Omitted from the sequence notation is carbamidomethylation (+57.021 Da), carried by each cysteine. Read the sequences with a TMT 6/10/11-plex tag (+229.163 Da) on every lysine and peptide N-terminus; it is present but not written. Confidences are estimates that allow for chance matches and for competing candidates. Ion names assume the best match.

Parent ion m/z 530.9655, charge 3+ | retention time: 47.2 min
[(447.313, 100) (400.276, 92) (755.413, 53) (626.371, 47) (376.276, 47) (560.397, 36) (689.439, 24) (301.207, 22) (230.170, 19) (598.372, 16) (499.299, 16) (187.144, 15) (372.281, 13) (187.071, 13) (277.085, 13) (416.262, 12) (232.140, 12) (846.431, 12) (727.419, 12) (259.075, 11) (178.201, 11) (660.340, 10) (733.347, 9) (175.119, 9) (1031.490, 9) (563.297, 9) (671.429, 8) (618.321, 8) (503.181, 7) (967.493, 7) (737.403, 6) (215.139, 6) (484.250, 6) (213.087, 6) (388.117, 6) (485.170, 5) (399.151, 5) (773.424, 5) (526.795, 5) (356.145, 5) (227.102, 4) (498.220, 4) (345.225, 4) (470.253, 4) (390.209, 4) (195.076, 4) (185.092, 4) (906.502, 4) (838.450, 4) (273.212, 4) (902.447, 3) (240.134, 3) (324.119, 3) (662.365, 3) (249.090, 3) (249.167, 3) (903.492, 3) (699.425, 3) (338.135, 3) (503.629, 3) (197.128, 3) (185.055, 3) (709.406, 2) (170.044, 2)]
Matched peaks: 447.313 = y(2); 400.276 = b(2); 755.413 = b(5); 626.371 = b(4); 376.276 = y(1); 560.397 = y(3); 689.439 = y(4); 301.207 = b(1); 230.170 = intact tag; 598.372 = a(4); 372.281 = a(2); 277.085 = internal EM[Oxidation]; 727.419 = a(5); 259.075 = internal EM[Oxidation]-H2O; 1031.490 = b(7); 671.429 = y(4)-H2O; 503.181 = internal PEEM[Oxidation]; 967.493 = b(7)-CH4SO; 737.403 = b(5)-H2O; 356.145 = internal PEE; 227.102 = internal PE; 345.225 = y(4)++; 838.450 = b(6)-CH4SO; 273.212 = a(1); 902.447 = b(6); 249.090 = internal EM[Oxidation]-CO; 338.135 = internal PEE-H2O; 197.128 = internal VP
First choice: AVPEEM[Oxidation]ELAK [99%]
Modifications: oxidation on M6 | Molecular formula: C64[13C]8H121N13[15N]2O22S | Theoretical neutral mass: 1589.8740 Da | Precursor error: +0.4 ppm | Share of listed intensity explained: 71% | Bond coverage: 8 of 9 | From protein: Dihydropyrimidine dehydrogenase [NADP(+)] (Dpyd, Q8CHR6) | Protein positions: 372-381 | Taxon: Mus musculus | Measured neutral mass: 1589.875 Da

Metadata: The sample was prepared from Mus musculus. The sample: run type: fraction series; material: liver; genotype: Hlcs floxed; time: 24 h fasted; tmt mix: eGFP-injected control and iCre-injected Hlcs liver knockout; fraction: 19. For digestion, trypsin was used. Mass spectrometer Orbitrap Fusion Lumos, fragmentation HCD.